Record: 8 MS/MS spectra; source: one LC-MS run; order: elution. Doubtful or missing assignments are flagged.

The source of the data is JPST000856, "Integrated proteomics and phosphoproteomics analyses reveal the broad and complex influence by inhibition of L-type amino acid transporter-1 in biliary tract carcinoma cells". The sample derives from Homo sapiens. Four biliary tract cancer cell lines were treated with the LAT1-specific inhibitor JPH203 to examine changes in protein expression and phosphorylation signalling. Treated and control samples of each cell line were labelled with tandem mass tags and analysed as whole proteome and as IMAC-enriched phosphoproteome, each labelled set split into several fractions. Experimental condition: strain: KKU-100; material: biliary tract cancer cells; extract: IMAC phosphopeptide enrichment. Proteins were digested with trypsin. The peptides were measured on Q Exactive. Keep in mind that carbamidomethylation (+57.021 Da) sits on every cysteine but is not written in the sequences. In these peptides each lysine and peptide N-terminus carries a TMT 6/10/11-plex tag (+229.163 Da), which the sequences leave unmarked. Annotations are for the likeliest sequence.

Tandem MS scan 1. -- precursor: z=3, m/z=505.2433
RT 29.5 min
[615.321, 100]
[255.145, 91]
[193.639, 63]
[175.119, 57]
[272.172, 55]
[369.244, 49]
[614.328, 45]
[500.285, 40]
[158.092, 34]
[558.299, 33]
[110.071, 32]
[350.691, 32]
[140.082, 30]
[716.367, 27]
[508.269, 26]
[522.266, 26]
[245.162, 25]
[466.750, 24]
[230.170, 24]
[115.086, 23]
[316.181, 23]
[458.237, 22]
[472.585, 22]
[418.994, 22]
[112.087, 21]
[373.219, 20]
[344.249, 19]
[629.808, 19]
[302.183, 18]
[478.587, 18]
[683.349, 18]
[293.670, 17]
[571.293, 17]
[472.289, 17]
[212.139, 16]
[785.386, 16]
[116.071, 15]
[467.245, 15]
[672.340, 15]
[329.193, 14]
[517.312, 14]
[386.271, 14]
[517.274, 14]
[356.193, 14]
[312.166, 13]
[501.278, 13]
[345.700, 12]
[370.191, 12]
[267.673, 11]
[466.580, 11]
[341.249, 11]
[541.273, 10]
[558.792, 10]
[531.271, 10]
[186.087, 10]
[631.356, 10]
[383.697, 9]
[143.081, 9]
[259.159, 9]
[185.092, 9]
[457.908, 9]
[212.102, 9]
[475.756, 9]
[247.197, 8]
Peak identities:
* 615.321 = y6
* 255.145 = y2-NH3
* 193.639 = b1++
* 175.119 = y1
* 272.172 = y2
* 614.328 = b3-NH3
* 500.285 = b2-NH3
* 158.092 = y1-NH3
* 558.299 = y5
* 350.691 = b4-H3PO4++
* 716.367 = y7
* 522.266 = b8-H3PO4++
* 230.170 = cleaved tag
* 316.181 = b3++
* 458.237 = b7-H3PO4++
* 472.585 = p-H3PO4+++
* 112.087 = Imm-R-NH3
* 373.219 = y3
* 785.386 = y8-H3PO4
* 517.312 = b2
* 386.271 = b1
* 356.193 = y3-NH3
* 501.278 = y4
* 541.273 = y5-NH3
* 186.087 = internal GQ
* 631.356 = b3
* 259.159 = b2++
Best hit: RMNS[+79.9663]TGGQTPR
Confidence in the match: confident
Mods: phosphorylation on S4; Bond coverage: 10 of 10

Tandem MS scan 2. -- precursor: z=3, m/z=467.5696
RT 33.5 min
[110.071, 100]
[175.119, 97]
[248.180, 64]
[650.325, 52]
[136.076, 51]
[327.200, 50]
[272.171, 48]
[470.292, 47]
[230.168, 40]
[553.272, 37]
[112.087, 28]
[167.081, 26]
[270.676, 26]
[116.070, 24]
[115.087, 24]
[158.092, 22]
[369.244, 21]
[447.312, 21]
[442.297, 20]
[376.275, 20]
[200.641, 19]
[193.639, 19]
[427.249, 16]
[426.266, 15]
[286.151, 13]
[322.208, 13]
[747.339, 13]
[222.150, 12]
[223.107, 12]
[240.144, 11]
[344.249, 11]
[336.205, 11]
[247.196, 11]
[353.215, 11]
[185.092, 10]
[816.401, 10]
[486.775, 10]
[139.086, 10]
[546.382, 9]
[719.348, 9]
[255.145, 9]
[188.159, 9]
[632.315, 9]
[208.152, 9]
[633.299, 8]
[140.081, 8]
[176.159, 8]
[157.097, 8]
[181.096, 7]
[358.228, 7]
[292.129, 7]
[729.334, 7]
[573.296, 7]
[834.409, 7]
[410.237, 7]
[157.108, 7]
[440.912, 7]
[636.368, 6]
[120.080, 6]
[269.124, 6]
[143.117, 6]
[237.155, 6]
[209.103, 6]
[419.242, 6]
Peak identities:
* 175.119 = y1
* 650.325 = y5
* 136.076 = Imm-Y
* 327.200 = b4-H3PO4++
* 470.292 = b2-NH3
* 230.168 = cleaved tag
* 553.272 = y4
* 112.087 = Imm-R-NH3
* 158.092 = y1-NH3
* 193.639 = b1++
* 286.151 = y2-NH3
* 816.401 = y7-H3PO4
* 719.348 = y6-H3PO4
* 632.315 = y5-H2O
* 633.299 = y5-NH3
* 157.108 = y1-H2O
* 419.242 = b6-H3PO4++
Best hit: RTPS[+79.9663]PSYQR
Confidence in the match: probable
Could also be: RT[+79.9663]PSPSYQR, unlikely
Localization is not certain.
Mods: phosphorylation on S4; Bond coverage: 4 of 8

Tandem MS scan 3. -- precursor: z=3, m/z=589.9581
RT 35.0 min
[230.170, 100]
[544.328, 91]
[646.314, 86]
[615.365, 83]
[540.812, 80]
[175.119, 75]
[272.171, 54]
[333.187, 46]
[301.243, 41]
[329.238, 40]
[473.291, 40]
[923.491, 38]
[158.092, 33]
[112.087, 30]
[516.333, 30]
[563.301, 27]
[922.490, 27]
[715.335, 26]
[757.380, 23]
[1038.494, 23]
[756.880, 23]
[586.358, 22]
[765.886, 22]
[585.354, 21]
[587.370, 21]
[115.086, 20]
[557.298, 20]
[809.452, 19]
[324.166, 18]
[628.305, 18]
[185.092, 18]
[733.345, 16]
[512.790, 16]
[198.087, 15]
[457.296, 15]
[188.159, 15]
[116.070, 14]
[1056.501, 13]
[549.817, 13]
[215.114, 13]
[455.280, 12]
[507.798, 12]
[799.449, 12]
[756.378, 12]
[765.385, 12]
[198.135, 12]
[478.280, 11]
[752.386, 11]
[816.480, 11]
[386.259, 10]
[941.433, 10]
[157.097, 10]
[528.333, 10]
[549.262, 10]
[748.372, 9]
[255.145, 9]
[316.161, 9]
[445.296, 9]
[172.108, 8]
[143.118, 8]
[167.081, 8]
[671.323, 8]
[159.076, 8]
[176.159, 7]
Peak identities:
* 230.170 = cleaved tag
* 544.328 = b4
* 646.314 = y6
* 615.365 = b5
* 175.119 = y1
* 333.187 = y3
* 301.243 = a1
* 329.238 = b1
* 473.291 = b3
* 158.092 = y1-NH3
* 112.087 = Imm-R-NH3
* 516.333 = a4
* 715.335 = y7-H3PO4
* 587.370 = a5
* 557.298 = p-H3PO4+++
* 628.305 = y6-H2O
* 185.092 = internal PS
* 512.790 = b9-H3PO4++
* 215.114 = y2-NH3
* 455.280 = b3-H2O
* 799.449 = b7
* 478.280 = b8++
* 386.259 = b2
* 157.097 = internal PS-CO
* 549.262 = y5
* 316.161 = y3-NH3
* 445.296 = a3
* 167.081 = internal PS-H2O
* 671.323 = y14-H3PO4++
* 159.076 = internal SA
Best hit: VGSAAPSRS[+79.9663]PSETGR
Confidence in the match: probable
Mods: phosphorylation on S9; Bond coverage: 11 of 14

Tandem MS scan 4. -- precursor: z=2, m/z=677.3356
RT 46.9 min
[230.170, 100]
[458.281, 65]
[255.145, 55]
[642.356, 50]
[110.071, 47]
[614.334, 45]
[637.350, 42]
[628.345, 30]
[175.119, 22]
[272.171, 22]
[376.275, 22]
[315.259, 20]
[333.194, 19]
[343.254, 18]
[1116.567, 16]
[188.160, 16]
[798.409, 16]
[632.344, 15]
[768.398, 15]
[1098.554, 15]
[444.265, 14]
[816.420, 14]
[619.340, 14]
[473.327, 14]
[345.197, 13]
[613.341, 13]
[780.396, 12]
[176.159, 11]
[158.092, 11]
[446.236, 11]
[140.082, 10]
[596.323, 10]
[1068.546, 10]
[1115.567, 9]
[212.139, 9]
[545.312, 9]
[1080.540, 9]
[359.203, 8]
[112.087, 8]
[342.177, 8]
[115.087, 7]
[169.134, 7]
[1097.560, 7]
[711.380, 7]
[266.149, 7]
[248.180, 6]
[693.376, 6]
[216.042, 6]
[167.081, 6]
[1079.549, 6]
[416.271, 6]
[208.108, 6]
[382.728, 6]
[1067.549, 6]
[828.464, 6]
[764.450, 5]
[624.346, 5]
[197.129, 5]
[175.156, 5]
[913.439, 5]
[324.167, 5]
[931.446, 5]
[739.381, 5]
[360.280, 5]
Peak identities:
* 230.170 = cleaved tag
* 458.281 = b2
* 255.145 = y2-NH3
* 642.356 = y6
* 614.334 = b4-H3PO4
* 628.345 = p-H3PO4++
* 175.119 = y1
* 272.171 = y2
* 315.259 = a1
* 343.254 = b1
* 798.409 = y8-H3PO4
* 158.092 = y1-NH3
* 446.236 = y4
* 545.312 = b3
* 359.203 = y3
* 112.087 = Imm-R-NH3
* 342.177 = y3-NH3
* 169.134 = internal PV-CO
* 711.380 = b5-H3PO4
* 624.346 = y6-H2O
* 197.129 = internal PV
* 913.439 = y9-H3PO4
Best hit: LDSS[+79.9663]PVSSPR
Confidence in the match: possible
Could also be: LDSSPVS[+79.9663]SPR, unlikely; LDSSPVSS[+79.9663]PR, unlikely
Localization is not certain.

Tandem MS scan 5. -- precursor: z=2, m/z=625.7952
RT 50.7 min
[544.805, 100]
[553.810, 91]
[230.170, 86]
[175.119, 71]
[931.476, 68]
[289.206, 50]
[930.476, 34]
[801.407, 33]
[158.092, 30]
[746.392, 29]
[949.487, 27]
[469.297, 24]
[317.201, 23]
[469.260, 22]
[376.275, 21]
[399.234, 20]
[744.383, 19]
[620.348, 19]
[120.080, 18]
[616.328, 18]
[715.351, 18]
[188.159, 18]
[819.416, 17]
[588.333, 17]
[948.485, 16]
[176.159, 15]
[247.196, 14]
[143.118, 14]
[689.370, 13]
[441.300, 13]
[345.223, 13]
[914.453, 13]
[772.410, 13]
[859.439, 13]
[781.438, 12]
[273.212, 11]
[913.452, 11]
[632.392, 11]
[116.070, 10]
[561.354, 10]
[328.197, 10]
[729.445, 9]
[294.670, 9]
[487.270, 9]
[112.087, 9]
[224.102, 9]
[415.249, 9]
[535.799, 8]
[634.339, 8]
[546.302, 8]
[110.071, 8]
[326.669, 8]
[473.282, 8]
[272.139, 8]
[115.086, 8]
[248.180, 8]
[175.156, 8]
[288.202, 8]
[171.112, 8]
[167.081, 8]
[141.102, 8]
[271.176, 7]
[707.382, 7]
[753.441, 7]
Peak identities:
* 230.170 = cleaved tag
* 175.119 = y1
* 289.206 = a1
* 158.092 = y1-NH3
* 317.201 = b1
* 620.348 = y5
* 120.080 = Imm-F
* 689.370 = y6-H3PO4
* 345.223 = y3
* 328.197 = y3-NH3
* 112.087 = Imm-R-NH3
* 473.282 = y4
* 288.202 = y2
* 271.176 = y2-NH3
Best hit: SM[+15.9949]S[+79.9663]FQGIR
Confidence in the match: probable
Could also be: S[+79.9663]M[+15.9949]SFQGIR, unlikely
Localization is not certain.
Mods: oxidation on M2 and phosphorylation on S3; Bond coverage: 6 of 7

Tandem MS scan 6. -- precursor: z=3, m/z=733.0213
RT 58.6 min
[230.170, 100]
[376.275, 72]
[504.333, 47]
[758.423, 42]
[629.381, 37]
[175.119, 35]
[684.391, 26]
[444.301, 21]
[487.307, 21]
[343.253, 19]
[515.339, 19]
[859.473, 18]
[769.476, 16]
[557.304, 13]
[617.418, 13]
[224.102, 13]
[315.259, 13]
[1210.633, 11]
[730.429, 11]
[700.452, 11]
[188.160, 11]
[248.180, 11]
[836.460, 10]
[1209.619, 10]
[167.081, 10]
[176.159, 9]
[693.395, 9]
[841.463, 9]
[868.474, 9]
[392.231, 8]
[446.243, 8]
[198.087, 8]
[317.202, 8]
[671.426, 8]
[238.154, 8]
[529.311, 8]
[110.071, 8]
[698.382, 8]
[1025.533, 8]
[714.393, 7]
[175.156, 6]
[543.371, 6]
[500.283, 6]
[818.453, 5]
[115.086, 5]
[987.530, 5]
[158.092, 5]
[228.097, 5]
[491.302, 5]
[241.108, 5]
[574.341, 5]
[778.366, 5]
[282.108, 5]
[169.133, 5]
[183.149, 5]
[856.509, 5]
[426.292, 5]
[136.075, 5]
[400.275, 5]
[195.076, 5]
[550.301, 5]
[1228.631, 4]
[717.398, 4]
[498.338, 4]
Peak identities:
* 230.170 = cleaved tag
* 376.275 = y1
* 504.333 = y2
* 758.423 = b5
* 629.381 = b4
* 444.301 = b2
* 487.307 = y2-NH3
* 343.253 = b1
* 515.339 = b3
* 859.473 = b6
* 617.418 = y3
* 315.259 = a1
* 730.429 = a5
* 700.452 = y4-H3PO4
* 841.463 = b6-H2O
* 987.530 = b7
* 426.292 = b2-H2O
Best hit: LTANETQSASS[+79.9663]T[+79.9663]LQK
Confidence in the match: unlikely
Could also be: LTANETQSAS[+79.9663]ST[+79.9663]LQK, unlikely; LTANETQSAS[+79.9663]S[+79.9663]TLQK, unlikely; LTANETQS[+79.9663]ASST[+79.9663]LQK, unlikely
Localization is not certain.

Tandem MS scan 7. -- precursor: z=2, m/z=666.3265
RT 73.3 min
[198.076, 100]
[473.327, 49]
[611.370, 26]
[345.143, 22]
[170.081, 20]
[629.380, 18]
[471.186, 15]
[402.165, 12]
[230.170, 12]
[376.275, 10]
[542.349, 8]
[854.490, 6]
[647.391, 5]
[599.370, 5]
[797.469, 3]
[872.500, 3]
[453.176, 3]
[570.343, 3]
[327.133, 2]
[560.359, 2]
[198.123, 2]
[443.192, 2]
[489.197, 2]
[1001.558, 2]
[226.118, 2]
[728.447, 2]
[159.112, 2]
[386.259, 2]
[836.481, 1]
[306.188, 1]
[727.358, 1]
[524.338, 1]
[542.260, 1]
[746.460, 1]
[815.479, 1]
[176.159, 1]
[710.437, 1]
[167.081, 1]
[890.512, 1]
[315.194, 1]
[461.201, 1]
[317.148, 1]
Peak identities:
* 473.327 = y2
* 629.380 = y4-H3PO4
* 230.170 = cleaved tag
* 376.275 = y1
* 542.349 = y3-H3PO4
* 727.358 = y4
* 315.194 = y4-H3PO4++
Best hit: T[+79.9663]PPSS[+79.9663]PK
Confidence in the match: possible
Could also be: T[+79.9663]PPS[+79.9663]SPK, possible
Localization is not certain.

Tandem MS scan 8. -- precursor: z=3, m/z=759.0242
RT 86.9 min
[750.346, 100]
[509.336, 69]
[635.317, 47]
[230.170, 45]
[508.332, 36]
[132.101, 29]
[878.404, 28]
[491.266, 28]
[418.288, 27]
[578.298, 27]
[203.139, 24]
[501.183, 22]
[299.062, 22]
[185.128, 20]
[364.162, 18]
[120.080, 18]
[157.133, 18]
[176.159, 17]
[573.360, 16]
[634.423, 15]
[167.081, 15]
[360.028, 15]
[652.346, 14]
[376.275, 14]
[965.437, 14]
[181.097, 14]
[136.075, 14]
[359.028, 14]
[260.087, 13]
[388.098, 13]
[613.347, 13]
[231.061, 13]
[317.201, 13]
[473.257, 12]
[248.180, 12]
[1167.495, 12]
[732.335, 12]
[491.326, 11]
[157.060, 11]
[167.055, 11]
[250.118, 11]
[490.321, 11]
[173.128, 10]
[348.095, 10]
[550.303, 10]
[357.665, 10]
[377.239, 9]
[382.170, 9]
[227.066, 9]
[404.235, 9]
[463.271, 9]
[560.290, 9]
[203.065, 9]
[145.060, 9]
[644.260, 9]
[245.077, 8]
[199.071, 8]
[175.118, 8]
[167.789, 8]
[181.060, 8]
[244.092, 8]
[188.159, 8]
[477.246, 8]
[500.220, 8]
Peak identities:
* 750.346 = b6
* 635.317 = b5
* 230.170 = cleaved tag
* 132.101 = y1
* 878.404 = b7
* 491.266 = b3
* 578.298 = b4
* 203.139 = y2
* 185.128 = y2-H2O
* 965.437 = b8
* 260.087 = internal SGD
* 317.201 = b1
* 473.257 = b3-H2O
* 1167.495 = b10
* 732.335 = b6-H2O
* 550.303 = a4
* 404.235 = b2
* 463.271 = a3
* 560.290 = b4-H2O
Best hit: SSSSGDQSSDSLNS[+79.9663]PTLLAL
Confidence in the match: likely
Could also be: SSSSGDQSSDSLNSPT[+79.9663]LLAL, unlikely
Localization is not certain.